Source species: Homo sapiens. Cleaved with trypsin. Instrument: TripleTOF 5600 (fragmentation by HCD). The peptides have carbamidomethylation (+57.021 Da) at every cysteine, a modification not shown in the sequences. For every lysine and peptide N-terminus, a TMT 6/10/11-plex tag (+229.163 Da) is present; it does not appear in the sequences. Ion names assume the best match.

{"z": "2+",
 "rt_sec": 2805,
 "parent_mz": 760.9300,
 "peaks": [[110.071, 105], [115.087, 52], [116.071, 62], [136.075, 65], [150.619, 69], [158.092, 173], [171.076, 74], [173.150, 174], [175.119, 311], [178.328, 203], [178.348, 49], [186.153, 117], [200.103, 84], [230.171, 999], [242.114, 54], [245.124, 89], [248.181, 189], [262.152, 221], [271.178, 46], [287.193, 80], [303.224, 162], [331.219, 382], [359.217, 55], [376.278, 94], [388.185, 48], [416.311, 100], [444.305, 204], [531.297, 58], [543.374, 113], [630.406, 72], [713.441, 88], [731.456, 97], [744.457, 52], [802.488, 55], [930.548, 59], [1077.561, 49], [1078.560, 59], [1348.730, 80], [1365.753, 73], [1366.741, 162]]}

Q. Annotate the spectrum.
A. 158.092 (y1-NH3), 175.119 (y1), 200.103 (internal AQ), 230.171 (tag ion), 245.124 (y2-NH3), 262.152 (y2), 303.224 (a1), 331.219 (b1), 388.185 (internal STAQ), 416.311 (a2), 444.305 (b2), 543.374 (b3), 630.406 (b4), 713.441 (b5-H2O), 731.456 (b5), 802.488 (b6), 930.548 (b7), 1077.561 (y10), 1078.560 (y10 13C)

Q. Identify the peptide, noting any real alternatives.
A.
* TIVSTAQISESR (confidence 0.99)

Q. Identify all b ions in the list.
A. b1, b2, b3, b4, b5, b6 and b7.

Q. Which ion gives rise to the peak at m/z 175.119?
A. m/z 175.119 is assigned as y1, that is, the last residue (R), charge 1+.

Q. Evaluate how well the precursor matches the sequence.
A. Taking 760.9277 as the calculated m/z, the error equals +3.0 ppm.